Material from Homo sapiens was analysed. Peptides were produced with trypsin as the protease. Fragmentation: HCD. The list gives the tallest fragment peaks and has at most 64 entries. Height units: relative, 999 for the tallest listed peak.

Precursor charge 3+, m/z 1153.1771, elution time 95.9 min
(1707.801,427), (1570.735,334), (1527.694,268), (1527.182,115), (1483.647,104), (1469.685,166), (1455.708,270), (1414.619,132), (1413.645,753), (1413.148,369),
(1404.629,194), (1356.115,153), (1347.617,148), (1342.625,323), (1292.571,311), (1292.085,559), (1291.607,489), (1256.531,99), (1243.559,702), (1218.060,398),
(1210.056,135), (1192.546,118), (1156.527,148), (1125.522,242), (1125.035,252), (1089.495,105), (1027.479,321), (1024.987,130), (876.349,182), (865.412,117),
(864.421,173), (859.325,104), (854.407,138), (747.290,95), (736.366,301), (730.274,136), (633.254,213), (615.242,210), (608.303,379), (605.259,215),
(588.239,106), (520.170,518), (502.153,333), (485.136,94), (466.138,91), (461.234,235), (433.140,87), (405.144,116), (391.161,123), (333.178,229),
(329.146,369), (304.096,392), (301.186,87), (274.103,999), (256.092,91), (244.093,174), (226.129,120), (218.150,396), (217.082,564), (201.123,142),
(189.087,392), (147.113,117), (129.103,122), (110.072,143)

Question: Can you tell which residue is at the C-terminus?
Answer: It is lysine (K).

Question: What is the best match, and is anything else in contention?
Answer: SEGMDINEFGEAENNIHDLVSEYQQFQDAK, probability 99%

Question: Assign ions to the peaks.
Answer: imm(H) 110.072, y(1)-H2O 129.103, y(1) 147.113, a(2) 189.087, y(2)-NH3 201.123, b(2) 217.082, y(2) 218.150, NE internal 244.093, b(3)-H2O 256.092, b(3) 274.103, GMD internal 304.096, y(3) 333.178, NEF internal 391.161, b(4) 405.144, EGMD internal 433.140, y(4) 461.234, b(5)-H2O 502.153, b(5) 520.170, a(6) 605.259, y(5) 608.303, b(6)-H2O 615.242, b(6) 633.254, b(7)-NH3 730.274, y(6) 736.366, b(7) 747.290, y(14)^2 854.407, b(8)-NH3 859.325, y(7) 864.421, b(8) 876.349, y(17)^2 1024.987, y(8) 1027.479, y(18)^2 1089.495, y(19)^2 1125.035, y(9) 1156.527, y(21)^2 1218.060, y(10) 1243.559, y(22)^2 1291.607, y(11) 1342.625, y(23)-NH3^2 1347.617, y(23)^2 1356.115, y(24)-NH3^2 1404.629, y(24)^2 1413.148, y(24)^2 13C 1413.645, y(12) 1455.708, y(25)^2 1469.685, y(26)^2 1527.182, y(26)^2 13C 1527.694, y(13) 1570.735, y(14) 1707.801

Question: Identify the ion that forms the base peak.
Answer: m/z 274.103 is b(3): the first 3 residues (SEG), charge 1+.

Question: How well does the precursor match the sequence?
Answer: The calculated m/z comes out at 1153.1757, for an error of +1.2 ppm.

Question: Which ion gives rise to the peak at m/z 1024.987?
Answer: Ion: y(17)^2. m/z: 1024.987. Corresponds to the last 17 residues (NNIHDLVSEYQQFQDAK), charge 2+.